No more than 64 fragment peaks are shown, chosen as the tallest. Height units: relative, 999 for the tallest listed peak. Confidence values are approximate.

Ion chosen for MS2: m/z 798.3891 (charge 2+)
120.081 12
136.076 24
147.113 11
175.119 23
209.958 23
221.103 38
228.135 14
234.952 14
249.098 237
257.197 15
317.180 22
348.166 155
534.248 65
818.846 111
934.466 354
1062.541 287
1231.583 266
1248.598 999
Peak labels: 175.12 y1 +R, 934.47 y8, 1062.54 y9 +Q, 1248.60 y10 +W, 249.10 b2 +(pyro)-QH, 348.17 b3 +V, 534.25 b4 +W, 1231.58 y10-17, 221.10 a2
First choice: (pyro)-QHVWQNSWGLTTR - 0.90
Modifications: cyclisation to pyroglutamate on the N-terminus
Backbone bonds with an ion: 5 of 12
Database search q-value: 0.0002

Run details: Species of origin: Chlamydomonas reinhardtii. Experimental condition: material: cells, membrane-enriched pellet; treatment: UV-B; time: 16 h; medium: High Salt Medium. Cleaved with trypsin. The instrument used was Q Exactive HF.